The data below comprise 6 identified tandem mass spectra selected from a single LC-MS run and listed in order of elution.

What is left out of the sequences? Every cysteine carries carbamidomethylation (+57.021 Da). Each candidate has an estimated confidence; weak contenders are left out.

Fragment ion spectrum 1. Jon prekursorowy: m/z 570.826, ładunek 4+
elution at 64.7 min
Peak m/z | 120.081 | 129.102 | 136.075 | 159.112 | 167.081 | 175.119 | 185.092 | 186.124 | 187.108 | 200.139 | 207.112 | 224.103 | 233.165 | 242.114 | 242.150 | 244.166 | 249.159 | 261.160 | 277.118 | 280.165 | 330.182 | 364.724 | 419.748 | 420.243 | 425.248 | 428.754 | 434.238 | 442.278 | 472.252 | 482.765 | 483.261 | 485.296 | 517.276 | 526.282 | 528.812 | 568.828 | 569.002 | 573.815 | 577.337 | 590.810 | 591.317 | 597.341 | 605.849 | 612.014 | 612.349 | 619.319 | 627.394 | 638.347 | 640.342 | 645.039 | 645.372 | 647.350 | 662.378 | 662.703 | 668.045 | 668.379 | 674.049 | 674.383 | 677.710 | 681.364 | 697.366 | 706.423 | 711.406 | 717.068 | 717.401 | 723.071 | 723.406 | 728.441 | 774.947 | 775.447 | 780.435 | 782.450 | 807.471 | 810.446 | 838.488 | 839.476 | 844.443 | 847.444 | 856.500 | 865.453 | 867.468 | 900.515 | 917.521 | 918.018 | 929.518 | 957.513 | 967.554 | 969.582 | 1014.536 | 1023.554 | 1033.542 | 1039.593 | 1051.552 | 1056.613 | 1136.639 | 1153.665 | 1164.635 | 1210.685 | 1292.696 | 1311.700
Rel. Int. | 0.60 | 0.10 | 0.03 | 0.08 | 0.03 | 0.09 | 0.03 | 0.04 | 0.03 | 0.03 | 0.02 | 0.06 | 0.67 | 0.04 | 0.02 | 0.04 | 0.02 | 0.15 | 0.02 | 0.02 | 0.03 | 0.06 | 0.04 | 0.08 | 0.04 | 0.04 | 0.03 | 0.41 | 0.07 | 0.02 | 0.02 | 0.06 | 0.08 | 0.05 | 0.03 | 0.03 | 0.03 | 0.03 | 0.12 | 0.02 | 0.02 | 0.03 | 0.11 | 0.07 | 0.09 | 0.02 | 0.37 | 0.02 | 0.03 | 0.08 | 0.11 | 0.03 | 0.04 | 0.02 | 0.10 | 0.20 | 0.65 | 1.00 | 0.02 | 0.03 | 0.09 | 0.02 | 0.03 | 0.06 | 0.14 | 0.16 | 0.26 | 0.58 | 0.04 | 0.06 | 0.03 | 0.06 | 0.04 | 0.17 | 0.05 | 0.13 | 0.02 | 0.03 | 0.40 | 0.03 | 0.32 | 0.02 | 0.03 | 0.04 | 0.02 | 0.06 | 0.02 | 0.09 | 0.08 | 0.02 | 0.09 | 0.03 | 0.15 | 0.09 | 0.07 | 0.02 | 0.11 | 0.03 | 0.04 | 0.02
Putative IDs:
1. LFSVERPAGLGPSLQTGKPAVR: very strong, 99%
Peak assignments:
* 120.081 = Imm-F
* 159.112 = SV-CO internal
* 167.081 = PS-H2O internal
* 175.119 = y(1)
* 185.092 = PS internal
* 186.124 = GK internal
* 187.108 = SV internal
* 224.103 = GPS-H2O internal
* 233.165 = a(2)
* 242.114 = GPS internal
* 242.150 = LQ internal
* 261.160 = b(2)
* 330.182 = b(3)-H2O
* 364.724 = y(7)++
* 419.748 = y(8)-H2O++
* 420.243 = y(8)-NH3++
* 425.248 = y(4)-NH3
* 428.754 = y(8)++
* 442.278 = y(4)
* 472.252 = SVER internal
* 485.296 = y(9)++
* 528.812 = y(10)++
* 568.828 = y(11)-NH3++
* 569.002 = y(17)+++
* 577.337 = y(11)++
* 597.341 = y(12)-NH3++
* 605.849 = y(12)++
* 612.014 = y(18)+++
* 612.349 = y(18)+++ isotope
* 627.394 = y(6)
* 645.039 = y(19)+++
* 645.372 = y(19)+++ isotope
* 647.350 = b(13)-H2O++
* 674.049 = y(20)+++
* 674.383 = y(20)+++ isotope
* 723.071 = y(21)+++
* 723.406 = y(21)+++ isotope
* 728.441 = y(7)
* 774.947 = y(16)++
* 775.447 = y(16)++ isotope
* 838.488 = y(8)-H2O
* 839.476 = y(8)-NH3
* 847.444 = b(17)-NH3++
* 856.500 = y(8)
* 917.521 = y(18)++
* 918.018 = y(18)++ isotope
* 929.518 = a(9)
* 957.513 = b(9)
* 969.582 = y(9)
* 1039.593 = y(10)-NH3
* 1056.613 = y(10)
* 1136.639 = y(11)-NH3
* 1153.665 = y(11)
* 1210.685 = y(12)
* 1311.700 = b(13)

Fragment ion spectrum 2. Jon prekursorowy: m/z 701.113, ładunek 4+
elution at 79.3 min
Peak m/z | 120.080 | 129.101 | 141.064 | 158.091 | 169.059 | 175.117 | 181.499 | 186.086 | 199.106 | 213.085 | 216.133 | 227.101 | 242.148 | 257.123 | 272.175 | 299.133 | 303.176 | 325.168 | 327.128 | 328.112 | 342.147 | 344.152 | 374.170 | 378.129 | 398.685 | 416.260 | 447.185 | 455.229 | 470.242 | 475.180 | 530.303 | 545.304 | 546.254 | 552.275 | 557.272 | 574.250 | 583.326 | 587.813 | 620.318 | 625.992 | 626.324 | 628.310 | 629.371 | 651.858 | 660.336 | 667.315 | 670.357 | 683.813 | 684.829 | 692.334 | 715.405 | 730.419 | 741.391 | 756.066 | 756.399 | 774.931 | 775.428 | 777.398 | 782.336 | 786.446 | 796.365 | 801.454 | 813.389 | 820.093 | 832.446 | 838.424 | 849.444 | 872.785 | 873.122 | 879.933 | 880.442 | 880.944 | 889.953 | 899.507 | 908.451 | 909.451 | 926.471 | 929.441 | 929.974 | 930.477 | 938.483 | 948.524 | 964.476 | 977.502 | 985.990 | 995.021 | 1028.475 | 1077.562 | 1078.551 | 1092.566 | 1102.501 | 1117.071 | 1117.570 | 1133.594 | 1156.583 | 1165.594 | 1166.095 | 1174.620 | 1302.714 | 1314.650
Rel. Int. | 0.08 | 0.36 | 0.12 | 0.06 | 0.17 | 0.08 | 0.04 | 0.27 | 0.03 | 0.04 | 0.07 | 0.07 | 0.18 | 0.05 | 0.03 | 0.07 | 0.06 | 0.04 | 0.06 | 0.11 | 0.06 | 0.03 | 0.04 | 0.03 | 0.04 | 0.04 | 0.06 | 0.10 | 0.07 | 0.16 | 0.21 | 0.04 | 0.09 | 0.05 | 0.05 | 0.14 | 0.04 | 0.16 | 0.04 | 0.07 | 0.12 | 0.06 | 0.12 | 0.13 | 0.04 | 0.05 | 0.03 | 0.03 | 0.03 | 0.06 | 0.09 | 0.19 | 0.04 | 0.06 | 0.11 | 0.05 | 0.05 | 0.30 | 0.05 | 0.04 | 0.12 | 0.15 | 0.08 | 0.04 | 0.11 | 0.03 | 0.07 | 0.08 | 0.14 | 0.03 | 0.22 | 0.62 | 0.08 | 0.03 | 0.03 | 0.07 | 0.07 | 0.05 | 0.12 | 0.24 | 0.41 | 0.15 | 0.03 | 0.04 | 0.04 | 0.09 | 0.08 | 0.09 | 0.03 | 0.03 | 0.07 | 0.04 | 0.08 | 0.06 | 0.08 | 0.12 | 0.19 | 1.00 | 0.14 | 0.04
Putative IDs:
1. ANASKPPM[+15.9949]LPDDFVKPEFATVNIQR: very strong, 99%
Peak assignments:
* 120.080 = Imm-F
* 158.091 = a(2)
* 169.059 = b(2)-NH3
* 175.117 = y(1)
* 186.086 = b(2)
* 199.106 = PE-CO internal
* 213.085 = PD internal
* 216.133 = SK internal
* 227.101 = PE internal
* 242.148 = IQ internal
* 257.123 = b(3)
* 303.176 = y(2)
* 325.168 = b(7)-NH3++
* 327.128 = b(4)-NH3
* 328.112 = PDD internal
* 342.147 = PPM[+15.9949] internal
* 344.152 = b(4)
* 374.170 = PEF internal
* 378.129 = DDF internal
* 398.685 = b(8)-NH3++
* 416.260 = y(3)
* 455.229 = b(5)-NH3
* 470.242 = KPPM[+15.9949] internal
* 475.180 = PDDF internal
* 530.303 = y(4)
* 546.254 = PEFAT internal
* 552.275 = b(6)-NH3
* 574.250 = PDDFV internal
* 587.813 = y(10)++
* 625.992 = y(16)+++
* 626.324 = y(16)+++ isotope
* 629.371 = y(5)
* 651.858 = y(11)++
* 730.419 = y(6)
* 774.931 = y(13)++
* 775.428 = y(13)++ isotope
* 777.398 = y(20)+++
* 796.365 = b(8)-NH3
* 801.454 = y(7)
* 813.389 = b(8)
* 820.093 = y(21)+++
* 832.446 = y(14)++
* 872.785 = y(23)+++
* 873.122 = y(23)+++ isotope
* 880.944 = y(15)-H2O++
* 889.953 = y(15)++
* 909.451 = b(9)-NH3
* 926.471 = b(9)
* 929.974 = y(16)-NH3++
* 930.477 = y(16)-NH3++ isotope
* 938.483 = y(16)++
* 948.524 = y(8)
* 995.021 = y(17)++
* 1077.562 = y(9)
* 1117.071 = y(19)++
* 1117.570 = y(19)++ isotope
* 1133.594 = y(20)-CH4SO++
* 1156.583 = y(20)-H2O++
* 1165.594 = y(20)++
* 1166.095 = y(20)++ isotope
* 1174.620 = y(10)
* 1302.714 = y(11)

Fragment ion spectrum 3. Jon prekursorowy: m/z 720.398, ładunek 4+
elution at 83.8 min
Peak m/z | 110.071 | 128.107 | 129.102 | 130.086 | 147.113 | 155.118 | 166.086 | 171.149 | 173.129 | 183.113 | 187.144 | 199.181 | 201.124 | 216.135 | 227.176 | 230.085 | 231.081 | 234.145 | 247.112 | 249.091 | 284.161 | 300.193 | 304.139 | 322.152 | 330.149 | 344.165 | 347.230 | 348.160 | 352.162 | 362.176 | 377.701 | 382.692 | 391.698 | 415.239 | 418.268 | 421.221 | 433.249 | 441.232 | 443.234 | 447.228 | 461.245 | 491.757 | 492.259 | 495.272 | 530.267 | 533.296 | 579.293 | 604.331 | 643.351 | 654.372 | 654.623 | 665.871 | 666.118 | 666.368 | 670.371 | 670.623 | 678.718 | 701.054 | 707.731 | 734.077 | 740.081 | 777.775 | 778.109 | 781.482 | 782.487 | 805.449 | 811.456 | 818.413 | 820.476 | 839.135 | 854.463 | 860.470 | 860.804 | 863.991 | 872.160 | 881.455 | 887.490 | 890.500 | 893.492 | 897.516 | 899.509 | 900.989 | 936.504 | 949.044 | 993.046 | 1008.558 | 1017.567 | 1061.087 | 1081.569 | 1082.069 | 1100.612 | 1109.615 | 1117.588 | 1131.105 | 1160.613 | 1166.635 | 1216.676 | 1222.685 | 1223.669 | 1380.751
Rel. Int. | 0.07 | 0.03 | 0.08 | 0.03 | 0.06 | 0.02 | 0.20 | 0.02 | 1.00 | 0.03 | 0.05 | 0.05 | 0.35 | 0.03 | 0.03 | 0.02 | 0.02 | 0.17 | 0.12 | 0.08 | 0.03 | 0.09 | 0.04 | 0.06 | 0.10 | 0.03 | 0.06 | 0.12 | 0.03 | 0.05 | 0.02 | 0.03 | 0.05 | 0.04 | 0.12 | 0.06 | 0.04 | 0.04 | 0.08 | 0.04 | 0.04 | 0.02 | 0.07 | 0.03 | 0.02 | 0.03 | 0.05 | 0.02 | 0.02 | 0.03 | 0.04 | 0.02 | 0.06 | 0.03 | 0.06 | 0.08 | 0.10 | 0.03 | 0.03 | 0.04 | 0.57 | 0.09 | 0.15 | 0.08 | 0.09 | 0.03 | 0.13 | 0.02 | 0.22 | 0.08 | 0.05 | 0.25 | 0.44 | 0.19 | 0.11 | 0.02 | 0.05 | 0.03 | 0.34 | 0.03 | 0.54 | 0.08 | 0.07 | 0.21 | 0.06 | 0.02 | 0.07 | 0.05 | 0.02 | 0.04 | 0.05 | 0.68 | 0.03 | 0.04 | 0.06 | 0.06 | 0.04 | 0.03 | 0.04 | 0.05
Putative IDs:
1. TVVM[+15.9949]TIPSHVASPLLRPLSSTAADALSK: very strong, 99%
Peak assignments:
* 110.071 = Imm-H
* 129.102 = y(1)-H2O
* 130.086 = y(1)-NH3
* 147.113 = y(1)
* 173.129 = a(2)
* 183.113 = b(2)-H2O
* 199.181 = LL-CO internal
* 201.124 = b(2)
* 216.135 = y(2)-H2O
* 227.176 = LL internal
* 231.081 = M[+15.9949]T-H2O internal
* 234.145 = y(2)
* 247.112 = VM[+15.9949] internal
* 249.091 = M[+15.9949]T internal
* 300.193 = b(3)
* 304.139 = PSH-H2O internal
* 322.152 = PSH internal
* 330.149 = VM[+15.9949]T-H2O internal
* 344.165 = M[+15.9949]TI-H2O internal
* 347.230 = y(3)
* 348.160 = VM[+15.9949]T internal
* 362.176 = M[+15.9949]TI internal
* 418.268 = y(4)
* 421.221 = PSHV internal
* 447.228 = b(4)
* 461.245 = VM[+15.9949]TI internal
* 491.757 = b(9)++
* 492.259 = PSHVA internal
* 530.267 = b(5)-H2O
* 533.296 = y(5)
* 579.293 = PSHVAS internal
* 604.331 = y(6)
* 643.351 = b(6)-H2O
* 670.371 = y(26)++++
* 670.623 = y(26)++++ isotope
* 678.718 = y(20)+++
* 707.731 = y(21)+++
* 740.081 = y(22)+++
* 777.775 = y(23)+++
* 778.109 = y(23)+++ isotope
* 811.456 = y(24)+++
* 820.476 = y(16)++
* 860.470 = y(25)+++
* 860.804 = y(25)+++ isotope
* 863.991 = y(17)++
* 890.500 = y(18)-H2O++
* 893.492 = y(26)+++
* 899.509 = y(18)++
* 949.044 = y(19)++
* 1017.567 = y(20)++
* 1061.087 = y(21)++
* 1081.569 = b(10)
* 1100.612 = y(22)-H2O++
* 1109.615 = y(22)++
* 1160.613 = y(12)
* 1216.676 = y(24)++
* 1380.751 = y(27)-NH3++

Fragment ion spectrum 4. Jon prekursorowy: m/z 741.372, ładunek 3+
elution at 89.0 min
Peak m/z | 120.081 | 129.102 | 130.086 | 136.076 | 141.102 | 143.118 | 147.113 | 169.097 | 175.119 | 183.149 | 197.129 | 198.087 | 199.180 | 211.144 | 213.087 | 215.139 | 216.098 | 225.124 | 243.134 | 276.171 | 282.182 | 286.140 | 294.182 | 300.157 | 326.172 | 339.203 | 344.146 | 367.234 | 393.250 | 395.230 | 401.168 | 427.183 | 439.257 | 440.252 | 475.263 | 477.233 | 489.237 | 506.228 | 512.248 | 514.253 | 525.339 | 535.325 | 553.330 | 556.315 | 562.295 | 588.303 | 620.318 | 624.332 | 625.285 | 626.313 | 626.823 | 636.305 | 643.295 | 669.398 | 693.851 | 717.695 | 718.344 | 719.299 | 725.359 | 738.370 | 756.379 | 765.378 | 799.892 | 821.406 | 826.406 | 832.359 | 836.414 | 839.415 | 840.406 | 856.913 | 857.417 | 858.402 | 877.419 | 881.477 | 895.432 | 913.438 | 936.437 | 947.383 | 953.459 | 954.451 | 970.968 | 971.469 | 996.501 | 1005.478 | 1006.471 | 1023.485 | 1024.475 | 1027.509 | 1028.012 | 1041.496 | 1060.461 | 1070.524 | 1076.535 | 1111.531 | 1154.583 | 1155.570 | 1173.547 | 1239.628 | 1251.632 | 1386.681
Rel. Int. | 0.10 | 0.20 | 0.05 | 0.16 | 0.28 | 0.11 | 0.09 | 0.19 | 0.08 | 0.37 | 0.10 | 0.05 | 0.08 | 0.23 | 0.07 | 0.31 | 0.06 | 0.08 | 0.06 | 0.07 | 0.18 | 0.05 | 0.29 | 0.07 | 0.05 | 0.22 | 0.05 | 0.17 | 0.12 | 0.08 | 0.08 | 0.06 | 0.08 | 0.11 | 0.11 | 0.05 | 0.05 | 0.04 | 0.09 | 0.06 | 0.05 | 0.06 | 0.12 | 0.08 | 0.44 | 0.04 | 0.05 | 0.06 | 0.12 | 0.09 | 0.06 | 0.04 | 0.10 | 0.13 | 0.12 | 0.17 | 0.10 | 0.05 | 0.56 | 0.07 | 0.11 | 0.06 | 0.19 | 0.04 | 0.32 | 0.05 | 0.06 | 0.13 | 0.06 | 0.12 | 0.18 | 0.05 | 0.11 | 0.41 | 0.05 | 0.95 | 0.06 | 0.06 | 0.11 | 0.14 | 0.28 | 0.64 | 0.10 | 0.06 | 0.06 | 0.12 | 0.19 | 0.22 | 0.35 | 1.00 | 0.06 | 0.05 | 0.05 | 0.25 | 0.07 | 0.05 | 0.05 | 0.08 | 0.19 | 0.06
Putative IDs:
1. APLIDNPDFKDDPDLYVFK: very strong, 99%
Peak assignments:
* 120.081 = Imm-F
* 129.102 = y(1)-H2O
* 130.086 = y(1)-NH3
* 136.076 = Imm-Y
* 141.102 = a(2)
* 147.113 = y(1)
* 169.097 = b(2)
* 197.129 = y(3)++
* 276.171 = y(2)-H2O
* 282.182 = b(3)
* 294.182 = y(2)
* 326.172 = PDL internal
* 393.250 = y(3)
* 439.257 = PLID internal
* 489.237 = PDLY internal
* 506.228 = DFKD internal
* 556.315 = y(4)
* 588.303 = PDLYV internal
* 620.318 = y(10)++
* 624.332 = b(6)
* 669.398 = y(5)
* 693.851 = y(11)++
* 717.695 = y(18)+++
* 799.892 = y(13)++
* 836.414 = b(8)
* 856.913 = y(14)++
* 857.417 = y(14)++ isotope
* 881.477 = y(7)
* 970.968 = y(16)++
* 996.501 = y(8)
* 1027.509 = y(17)++
* 1028.012 = y(17)++ isotope
* 1111.531 = y(9)
* 1239.628 = y(10)
Probably co-isolated: EIGIDDITNPLQSTYSSNVR (3+, m/z 741.37): y(1) 175.119, b(2) 243.134, b(3) 300.157, y(4) 475.263, y(5) 562.295, b(6) 643.295, y(6) 725.359, b(7) 756.379, y(7) 826.406, y(8) 913.438, b(9) 971.469, y(9) 1041.496, y(10) 1154.583, y(11) 1251.632

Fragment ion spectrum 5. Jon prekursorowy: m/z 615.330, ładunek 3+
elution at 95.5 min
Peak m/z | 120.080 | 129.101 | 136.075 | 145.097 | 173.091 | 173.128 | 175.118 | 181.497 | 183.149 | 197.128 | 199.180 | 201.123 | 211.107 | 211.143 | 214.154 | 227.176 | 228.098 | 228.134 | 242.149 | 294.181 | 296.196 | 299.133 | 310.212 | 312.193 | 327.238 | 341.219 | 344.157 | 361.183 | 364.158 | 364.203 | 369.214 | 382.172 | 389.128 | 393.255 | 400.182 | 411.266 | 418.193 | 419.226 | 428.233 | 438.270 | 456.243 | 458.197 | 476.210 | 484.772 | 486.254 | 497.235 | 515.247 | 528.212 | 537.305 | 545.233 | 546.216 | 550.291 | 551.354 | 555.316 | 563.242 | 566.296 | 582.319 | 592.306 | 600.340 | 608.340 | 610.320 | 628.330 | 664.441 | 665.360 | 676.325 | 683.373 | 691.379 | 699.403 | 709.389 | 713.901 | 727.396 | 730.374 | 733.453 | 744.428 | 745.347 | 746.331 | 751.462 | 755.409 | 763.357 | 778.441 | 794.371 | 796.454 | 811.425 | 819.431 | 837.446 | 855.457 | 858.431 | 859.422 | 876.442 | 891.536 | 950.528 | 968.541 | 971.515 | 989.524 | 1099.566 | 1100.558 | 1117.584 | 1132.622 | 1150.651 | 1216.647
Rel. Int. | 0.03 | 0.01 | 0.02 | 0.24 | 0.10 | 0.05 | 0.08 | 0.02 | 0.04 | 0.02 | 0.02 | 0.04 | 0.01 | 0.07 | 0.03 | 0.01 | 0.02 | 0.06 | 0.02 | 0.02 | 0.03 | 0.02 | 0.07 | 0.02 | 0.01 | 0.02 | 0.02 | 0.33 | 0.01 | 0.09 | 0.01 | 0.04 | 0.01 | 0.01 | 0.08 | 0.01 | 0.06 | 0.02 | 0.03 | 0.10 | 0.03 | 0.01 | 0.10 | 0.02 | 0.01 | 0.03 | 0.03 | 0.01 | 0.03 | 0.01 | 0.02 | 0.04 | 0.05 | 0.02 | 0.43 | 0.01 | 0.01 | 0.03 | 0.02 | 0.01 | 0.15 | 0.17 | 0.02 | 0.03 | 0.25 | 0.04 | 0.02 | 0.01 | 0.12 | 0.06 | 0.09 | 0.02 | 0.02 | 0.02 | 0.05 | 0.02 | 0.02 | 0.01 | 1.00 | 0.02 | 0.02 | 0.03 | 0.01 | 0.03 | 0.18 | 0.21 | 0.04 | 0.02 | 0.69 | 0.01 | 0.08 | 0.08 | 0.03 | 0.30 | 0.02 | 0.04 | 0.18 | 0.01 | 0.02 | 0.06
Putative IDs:
1. TASGTPLVQILSLSDGER: very strong, 99%
Peak assignments:
* 145.097 = a(2)
* 173.091 = b(2)
* 173.128 = LS-CO internal
* 175.118 = y(1)
* 183.149 = PL-CO internal
* 199.180 = IL-CO internal
* 201.123 = LS internal
* 211.143 = PL internal
* 214.154 = QI-CO internal
* 227.176 = IL internal
* 228.134 = VQ internal
* 242.149 = QI internal
* 294.181 = TPL-H2O internal
* 299.133 = b(4)-H2O
* 310.212 = PLV internal
* 312.193 = TPL internal
* 341.219 = LVQ internal
* 344.157 = y(3)-NH3
* 361.183 = y(3)
* 369.214 = GTPL internal
* 389.128 = SDGE internal
* 400.182 = b(5)-H2O
* 418.193 = b(5)
* 438.270 = PLVQ internal
* 458.197 = y(4)-H2O
* 476.210 = y(4)
* 497.235 = b(6)-H2O
* 515.247 = b(6)
* 545.233 = y(5)-H2O
* 546.216 = y(5)-NH3
* 550.291 = y(10)-H2O++
* 551.354 = PLVQI internal
* 563.242 = y(5)
* 610.320 = b(7)-H2O
* 628.330 = b(7)
* 664.441 = PLVQIL internal
* 676.325 = y(6)
* 699.403 = a(8)
* 709.389 = b(8)-H2O
* 713.901 = y(13)++
* 727.396 = b(8)
* 745.347 = y(7)-H2O
* 746.331 = y(7)-NH3
* 755.409 = y(14)-H2O++
* 763.357 = y(7)
* 837.446 = b(9)-H2O
* 855.457 = b(9)
* 858.431 = y(8)-H2O
* 859.422 = y(8)-NH3
* 876.442 = y(8)
* 950.528 = b(10)-H2O
* 968.541 = b(10)
* 971.515 = y(9)-H2O
* 989.524 = y(9)
* 1099.566 = y(10)-H2O
* 1100.558 = y(10)-NH3
* 1117.584 = y(10)
* 1150.651 = b(12)-H2O
* 1216.647 = y(11)

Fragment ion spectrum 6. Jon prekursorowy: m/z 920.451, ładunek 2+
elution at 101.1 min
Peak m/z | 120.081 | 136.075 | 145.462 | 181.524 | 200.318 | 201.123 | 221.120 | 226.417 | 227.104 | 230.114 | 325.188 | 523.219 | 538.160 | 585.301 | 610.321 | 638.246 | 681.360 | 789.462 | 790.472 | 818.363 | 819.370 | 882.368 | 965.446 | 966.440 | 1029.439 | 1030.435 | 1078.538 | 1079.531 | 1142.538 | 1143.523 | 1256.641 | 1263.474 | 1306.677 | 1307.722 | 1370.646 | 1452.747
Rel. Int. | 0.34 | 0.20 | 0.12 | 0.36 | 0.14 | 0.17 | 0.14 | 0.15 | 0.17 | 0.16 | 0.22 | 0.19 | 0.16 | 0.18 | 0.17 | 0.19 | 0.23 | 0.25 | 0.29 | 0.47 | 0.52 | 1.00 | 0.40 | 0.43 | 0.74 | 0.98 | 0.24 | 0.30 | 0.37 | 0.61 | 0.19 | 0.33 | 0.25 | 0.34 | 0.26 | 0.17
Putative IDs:
1. AASLQNLIFPFDNM[+15.9949]DK: strong, 90%
Peak assignments:
* 120.081 = Imm-F
* 230.114 = b(3)
* 325.188 = b(4)-H2O
* 523.219 = y(4)
* 585.301 = b(6)
* 638.246 = y(5)
* 681.360 = b(7)-NH3
* 882.368 = y(7)
* 965.446 = y(8)-CH4SO
* 1029.439 = y(8)

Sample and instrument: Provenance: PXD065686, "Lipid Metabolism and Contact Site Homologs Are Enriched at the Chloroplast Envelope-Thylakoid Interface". The sample was obtained from Lathyrus oleraceus. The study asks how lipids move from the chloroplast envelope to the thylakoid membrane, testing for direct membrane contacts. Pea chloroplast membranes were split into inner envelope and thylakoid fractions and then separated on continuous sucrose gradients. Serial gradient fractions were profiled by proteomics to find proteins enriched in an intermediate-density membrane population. The sample: material: chloroplast membrane fraction; extract: sucrose gradient membrane fraction, in-gel tryptic digest. Proteins were cut into peptides with trypsin. Mass spectrometer: Orbitrap Eclipse.